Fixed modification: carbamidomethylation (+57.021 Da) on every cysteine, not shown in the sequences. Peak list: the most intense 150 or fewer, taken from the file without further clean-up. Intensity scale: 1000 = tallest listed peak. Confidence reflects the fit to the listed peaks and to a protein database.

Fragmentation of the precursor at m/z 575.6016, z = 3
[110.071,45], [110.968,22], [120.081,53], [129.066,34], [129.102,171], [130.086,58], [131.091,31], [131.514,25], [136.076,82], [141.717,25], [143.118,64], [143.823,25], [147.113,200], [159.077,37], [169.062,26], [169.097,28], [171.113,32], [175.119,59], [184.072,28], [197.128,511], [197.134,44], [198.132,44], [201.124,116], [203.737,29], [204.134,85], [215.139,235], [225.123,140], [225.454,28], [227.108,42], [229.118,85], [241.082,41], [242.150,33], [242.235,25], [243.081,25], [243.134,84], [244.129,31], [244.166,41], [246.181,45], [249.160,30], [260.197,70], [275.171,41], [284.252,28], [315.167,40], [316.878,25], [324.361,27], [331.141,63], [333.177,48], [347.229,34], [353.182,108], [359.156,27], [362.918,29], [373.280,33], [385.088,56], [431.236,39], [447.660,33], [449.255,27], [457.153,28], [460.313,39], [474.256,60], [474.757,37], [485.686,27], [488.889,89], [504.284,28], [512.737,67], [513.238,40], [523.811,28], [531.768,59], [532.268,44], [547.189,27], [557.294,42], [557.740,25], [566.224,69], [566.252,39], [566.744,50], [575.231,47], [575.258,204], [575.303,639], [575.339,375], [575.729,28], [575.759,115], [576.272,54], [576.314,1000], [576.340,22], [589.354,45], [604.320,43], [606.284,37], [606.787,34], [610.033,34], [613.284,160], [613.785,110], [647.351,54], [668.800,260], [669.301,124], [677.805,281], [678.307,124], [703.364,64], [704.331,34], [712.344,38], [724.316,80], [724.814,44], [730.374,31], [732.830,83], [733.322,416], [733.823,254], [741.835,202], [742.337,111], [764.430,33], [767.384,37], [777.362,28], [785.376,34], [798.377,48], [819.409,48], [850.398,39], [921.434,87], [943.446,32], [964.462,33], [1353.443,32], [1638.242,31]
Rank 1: ELQEM(diox)DKDDESLIK
Assignment confidence: 90%
Modifications: dioxidation on M5
Molecular formula: C70H117N17O31S
Monoisotopic mass: 1723.7822 Da
Precursor mass error: +0.4 ppm
Share of listed intensity explained: 38%
Backbone bonds with an ion: 12 of 13
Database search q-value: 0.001
Precursor neutral mass: 1723.783 Da
Fragment assignments: 129.102 -> y1-H2O | 130.086 -> y1-NH3 | 147.113 -> y1 | 201.124 -> internal SL | 215.139 -> a2 | 225.123 -> b2-H2O | 242.150 -> internal LQ | 243.134 -> b2 | 244.129 -> internal DK | 260.197 -> y2 | 353.182 -> b3-H2O | 359.156 -> internal DKD | 373.280 -> y3 | 460.313 -> y4 | 474.256 -> y8^2+ | 474.757 -> y8^2+ 13C | 531.768 -> y9^2+ | 532.268 -> y9^2+ 13C | 589.354 -> y5 | 613.284 -> y10^2+ | 613.785 -> y10^2+ 13C | 668.800 -> y11-H2O^2+ | 669.301 -> y11-H2O^2+ 13C | 677.805 -> y11^2+ | 678.307 -> y11^2+ 13C | 732.830 -> y12-H2O^2+ | 733.322 -> y12-NH3^2+ | 733.823 -> y12-NH3^2+ 13C | 741.835 -> y12^2+ | 742.337 -> y12^2+ 13C | 798.377 -> y13^2+ | 819.409 -> y7

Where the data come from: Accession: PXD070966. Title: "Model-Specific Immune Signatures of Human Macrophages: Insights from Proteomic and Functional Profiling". Derived from Homo sapiens. The sample: material: PBMC-derived macrophages; treatment: IFN-gamma; dose: 10 ng/mL; time: 48 h; medium: RPMI-1640 with 5% human serum and M-CSF. Digestion: trypsin. The instrument was Orbitrap Exploris 480, and the fragmentation method was HCD.